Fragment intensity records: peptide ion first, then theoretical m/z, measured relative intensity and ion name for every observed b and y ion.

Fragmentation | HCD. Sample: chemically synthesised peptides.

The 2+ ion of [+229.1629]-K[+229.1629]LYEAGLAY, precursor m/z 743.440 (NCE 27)
(182.08,4) (y1);(253.12,5) (y2);(496.81,15) (b4^2);(532.33,14) (b5^2);(560.84,62) (b6^2);(587.43,2) (b1);
(617.38,100) (b7^2);(652.90,96) (b8^2);(700.51,2) (b2);(863.58,2) (b3);(992.62,3) (b4);(1063.66,3) (b5);
(1120.68,5) (b6);(1233.76,3) (b7)

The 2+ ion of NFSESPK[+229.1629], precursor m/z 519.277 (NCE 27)
(262.12,68) (b2);(349.15,12) (b3);(376.28,16) (y1);(462.26,5) (y6^2);(473.33,100) (y2);(478.19,4) (b4);
(560.36,60) (y3);(565.23,10) (b5);(689.40,34) (y4);(776.44,90) (y5)

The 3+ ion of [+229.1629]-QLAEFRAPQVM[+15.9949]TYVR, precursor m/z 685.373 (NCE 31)
(175.12,29) (y1);(358.23,12) (b1);(471.31,6) (b2);(487.78,18) (b6^2);(523.30,6) (b7^2);(542.35,12) (b3);
(635.86,12) (b9^2);(671.39,100) (b4);(692.36,35) (y11^2);(848.95,6) (y14^2);(890.97,6) (b13^2);(940.50,12) (b14^2);
(1009.51,6) (y8)

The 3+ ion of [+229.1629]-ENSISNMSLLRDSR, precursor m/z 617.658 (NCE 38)
(175.12,15) (y1);(262.15,100) (y2);(359.21,7) (b1);(377.18,6) (y3);(380.23,1) (y6^2);(489.26,2) (y8^2);
(560.29,24) (b3);(589.80,1) (y10^2);(646.36,2) (y5);(673.37,10) (b4);(689.86,1) (y12^2);(737.90,5) (b11^2);
(746.88,6) (y13^2);(760.40,11) (b5);(795.41,43) (b12^2);(838.93,5) (b13^2);(846.48,3) (y7);(874.45,10) (b6);
(1005.49,2) (b7)

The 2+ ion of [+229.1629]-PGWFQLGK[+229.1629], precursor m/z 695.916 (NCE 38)
(327.22,4) (b1);(376.28,42) (y1);(384.24,66) (b2);(433.30,100) (y2);(546.38,62) (y3);(570.32,66) (b3);
(674.44,48) (y4);(717.39,39) (b4);(821.51,51) (y5);(845.45,45) (b5);(958.53,20) (b6);(1007.59,12) (y6);
(1015.56,9) (b7);(1064.61,14) (y7)

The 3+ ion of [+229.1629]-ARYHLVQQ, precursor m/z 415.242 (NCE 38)
(147.08,13) (y1);(229.16,3) (b2^2);(301.21,1) (b1);(310.69,4) (b3^2);(379.22,100) (b4^2);(435.76,58) (b5^2);
(457.31,2) (b2);(485.30,17) (b6^2);(549.32,5) (b7^2);(620.37,3) (b3);(757.43,11) (b4);(870.51,3) (b5)

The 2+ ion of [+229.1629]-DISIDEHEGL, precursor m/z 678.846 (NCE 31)
(132.10,4) (y1);(189.12,1) (y2);(318.17,3) (y3);(345.20,8) (b1);(455.22,17) (y4);(458.28,6) (b2);
(520.27,94) (b7^2);(545.31,8) (b3);(584.27,16) (y5);(584.79,100) (b8^2);(613.30,47) (b9^2);(658.40,9) (b4);
(699.29,3) (y6);(773.42,59) (b5);(899.41,1) (y8);(902.47,73) (b6);(1012.49,2) (y9);(1039.53,6) (b7)

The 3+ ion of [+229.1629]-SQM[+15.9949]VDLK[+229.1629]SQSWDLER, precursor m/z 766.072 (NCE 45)
(175.12,100) (y1);(304.16,11) (y2);(317.20,46) (b1);(417.25,96) (y3);(445.26,43) (b2);(532.27,11) (y4);
(592.30,4) (b3);(638.87,1) (b7^2);(689.37,5) (y9^2);(718.35,9) (y5);(745.91,13) (y10^2);(746.42,10) (b9^2);
(803.43,3) (y11^2);(805.38,11) (y6);(806.39,8) (b5);(852.96,2) (y12^2);(919.48,2) (b6);(933.44,7) (y7);
(1020.47,17) (y8);(1377.73,3) (y9);(1490.82,2) (y10);(1605.84,2) (y11)

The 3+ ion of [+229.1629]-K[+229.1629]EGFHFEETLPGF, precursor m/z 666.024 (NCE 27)
(166.09,2) (y1);(223.11,3) (y2);(320.16,100) (y3);(433.24,2) (y4);(529.31,6) (b5^2);(602.85,4) (b6^2);
(667.37,5) (b7^2);(731.89,10) (b8^2);(782.41,26) (b9^2);(838.96,24) (b10^2)

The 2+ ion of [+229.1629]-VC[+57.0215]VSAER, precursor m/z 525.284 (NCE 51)
(175.12,100) (y1);(304.16,3) (y2);(329.24,25) (b1);(375.20,4) (y3);(462.23,5) (y4);(489.27,42) (b2);
(561.30,4) (y5);(588.34,12) (b3);(675.37,11) (b4);(721.33,4) (y6);(746.41,2) (b5)